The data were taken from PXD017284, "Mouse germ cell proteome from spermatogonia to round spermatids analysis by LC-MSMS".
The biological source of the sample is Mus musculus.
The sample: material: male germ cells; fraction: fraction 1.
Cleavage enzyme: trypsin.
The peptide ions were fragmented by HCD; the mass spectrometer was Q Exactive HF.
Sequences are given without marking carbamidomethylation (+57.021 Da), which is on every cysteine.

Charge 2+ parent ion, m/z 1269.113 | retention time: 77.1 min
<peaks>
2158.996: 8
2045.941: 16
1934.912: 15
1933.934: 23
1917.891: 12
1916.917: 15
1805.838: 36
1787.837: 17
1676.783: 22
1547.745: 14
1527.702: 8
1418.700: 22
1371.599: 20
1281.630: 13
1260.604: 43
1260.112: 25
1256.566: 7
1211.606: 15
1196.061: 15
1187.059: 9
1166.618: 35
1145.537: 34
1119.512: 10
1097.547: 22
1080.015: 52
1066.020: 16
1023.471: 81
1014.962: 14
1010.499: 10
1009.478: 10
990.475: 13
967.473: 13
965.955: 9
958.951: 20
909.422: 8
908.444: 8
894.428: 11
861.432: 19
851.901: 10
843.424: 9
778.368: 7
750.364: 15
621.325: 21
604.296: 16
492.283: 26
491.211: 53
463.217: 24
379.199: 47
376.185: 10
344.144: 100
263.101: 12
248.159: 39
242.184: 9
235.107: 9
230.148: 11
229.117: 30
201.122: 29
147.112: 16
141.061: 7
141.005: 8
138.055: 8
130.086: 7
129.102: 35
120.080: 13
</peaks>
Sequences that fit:
  DIDFLKEEEHDRFLEEIMTK (confident)
PTMs: none
Chemical formula: C112H173N27O38S
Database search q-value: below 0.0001
Species: Mus musculus
Neutral mass: 2536.211 Da
Peaks accounted for:
ion	m/z
Imm-F	120.080
y(1)-H2O	129.102
y(1)-NH3	130.086
y(1)	147.112
a(2)	201.122
b(2)	229.117
y(2)-H2O	230.148
int. DF-CO	235.107
int. LK	242.184
y(2)	248.159
int. DF	263.101
b(3)	344.144
int. IDF	376.185
y(3)	379.199
a(4)	463.217
b(4)	491.211
y(4)	492.283
b(5)	604.296
y(5)	621.325
y(6)	750.364
b(7)-H2O	843.424
b(7)	861.432
b(14)++	894.428
b(15)++	958.951
y(15)++	967.473
b(8)	990.475
b(16)-NH3++	1014.962
b(16)++	1023.471
b(17)++	1080.015
y(17)++	1097.547
b(9)	1119.512
b(18)++	1145.537
y(9)	1166.618
b(19)-H2O++	1187.059
b(19)++	1196.061
y(19)++	1211.606
b(10)	1256.566
parent-H2O++	1260.112
parent-NH3++	1260.604
b(11)	1371.599
y(11)	1418.700
b(12)	1527.702
y(12)	1547.745
y(13)	1676.783
b(14)	1787.837
y(14)	1805.838
y(15)	1933.934
b(16)	2045.941